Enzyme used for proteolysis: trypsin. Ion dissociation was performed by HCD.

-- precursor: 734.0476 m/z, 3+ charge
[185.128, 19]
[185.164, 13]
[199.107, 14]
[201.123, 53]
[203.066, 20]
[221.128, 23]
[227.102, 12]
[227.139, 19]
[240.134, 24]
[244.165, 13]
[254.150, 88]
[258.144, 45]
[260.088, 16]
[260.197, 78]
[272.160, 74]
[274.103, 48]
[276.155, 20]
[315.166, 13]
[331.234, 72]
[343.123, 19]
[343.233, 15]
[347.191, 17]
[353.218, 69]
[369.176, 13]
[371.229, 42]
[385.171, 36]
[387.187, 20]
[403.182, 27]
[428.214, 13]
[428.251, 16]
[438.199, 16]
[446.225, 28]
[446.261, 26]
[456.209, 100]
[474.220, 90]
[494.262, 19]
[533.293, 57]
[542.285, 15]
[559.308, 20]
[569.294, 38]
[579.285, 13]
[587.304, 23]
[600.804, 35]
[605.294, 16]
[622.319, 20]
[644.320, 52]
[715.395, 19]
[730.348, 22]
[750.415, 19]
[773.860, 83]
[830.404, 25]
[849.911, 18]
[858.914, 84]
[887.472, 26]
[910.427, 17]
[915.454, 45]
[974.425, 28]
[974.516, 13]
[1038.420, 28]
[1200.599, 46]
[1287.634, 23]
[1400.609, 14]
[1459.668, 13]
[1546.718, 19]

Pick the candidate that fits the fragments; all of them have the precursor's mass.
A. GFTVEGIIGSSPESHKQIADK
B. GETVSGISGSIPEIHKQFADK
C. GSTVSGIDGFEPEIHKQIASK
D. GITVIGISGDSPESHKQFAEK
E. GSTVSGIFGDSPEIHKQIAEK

D fits best.

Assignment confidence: high
Fragment ions: internal PE-CO (199.107) | internal TV (201.123) | internal DS (203.066) | internal PE (227.102) | a3 (244.165) | b3-H2O (254.150) | y2-H2O (258.144) | internal SGD (260.088) | b3 (272.160) | y2 (276.155) | internal GISG (315.166) | a4 (343.233) | y3 (347.191) | b4-H2O (353.218) | b4 (371.229) | y4 (494.262) | internal PESHK (579.285) | y10++ (600.804) | y5-NH3 (605.294) | y5 (622.319) | y11++ (644.320) | y13++ (730.348) | y6 (750.415) | y14++ (773.860) | y15++ (830.404) | y16-H2O++ (849.911) | y16++ (858.914) | y7 (887.472) | y17++ (915.454) | y10 (1200.599) | y11 (1287.634) | y13 (1459.668) | y14 (1546.718)